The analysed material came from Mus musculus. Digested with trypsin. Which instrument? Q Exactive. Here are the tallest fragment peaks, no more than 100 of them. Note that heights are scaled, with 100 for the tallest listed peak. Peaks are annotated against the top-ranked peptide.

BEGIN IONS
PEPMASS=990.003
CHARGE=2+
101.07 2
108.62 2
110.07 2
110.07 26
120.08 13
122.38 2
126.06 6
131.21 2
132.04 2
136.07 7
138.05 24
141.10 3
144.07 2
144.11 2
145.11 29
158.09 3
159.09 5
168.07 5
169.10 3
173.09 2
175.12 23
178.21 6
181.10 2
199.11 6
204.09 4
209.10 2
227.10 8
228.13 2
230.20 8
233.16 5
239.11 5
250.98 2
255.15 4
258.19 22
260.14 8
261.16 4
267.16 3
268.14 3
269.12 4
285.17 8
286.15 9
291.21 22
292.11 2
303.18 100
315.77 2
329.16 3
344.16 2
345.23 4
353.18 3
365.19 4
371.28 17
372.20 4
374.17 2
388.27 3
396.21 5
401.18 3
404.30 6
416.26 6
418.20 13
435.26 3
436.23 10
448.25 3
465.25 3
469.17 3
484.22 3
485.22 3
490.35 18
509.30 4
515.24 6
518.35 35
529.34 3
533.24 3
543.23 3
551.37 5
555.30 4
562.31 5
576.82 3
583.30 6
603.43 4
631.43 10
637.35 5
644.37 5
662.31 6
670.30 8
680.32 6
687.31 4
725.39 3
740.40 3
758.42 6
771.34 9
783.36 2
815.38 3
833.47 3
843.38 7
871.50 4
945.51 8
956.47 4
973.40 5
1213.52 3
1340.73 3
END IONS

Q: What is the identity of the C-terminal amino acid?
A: That is arginine (R).

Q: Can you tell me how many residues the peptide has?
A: Residue count: 15.

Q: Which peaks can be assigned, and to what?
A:
m/z 175.12: y1 +R
m/z 303.18: y2 +Q
m/z 418.20: y3 +N[Deamidated]
m/z 771.34: y6 +HTD
m/z 973.40: y8 +SD
m/z 258.19: b1 +[iTRAQ4plex]-I
m/z 371.28: b2 +L
m/z 518.35: b3 +F
m/z 631.43: b4 +I
m/z 158.09: y1-NH3
m/z 285.17: y2-H2O
m/z 286.15: y2-NH3
m/z 401.18: y3-NH3
m/z 230.20: a1
m/z 490.35: a3
m/z 603.43: a4
m/z 233.16: internal-LF-CO
m/z 239.11: internal-HT
m/z 261.16: internal-LF
m/z 469.17: internal-DHTD
m/z 101.07: Q immonium
m/z 110.07: H immonium
m/z 120.08: F immonium
m/z 145.11: tag ion

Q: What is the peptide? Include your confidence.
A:
1. [iTRAQ4plex]-ILFIFIDSDHTDN[Deamidated]QR	very high

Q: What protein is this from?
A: Protein disulfide-isomerase (P4hb, P09103), residues 288 to 302.

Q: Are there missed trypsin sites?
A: No missed cleavages.

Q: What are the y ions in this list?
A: y1, y2, y3, y6 and y8.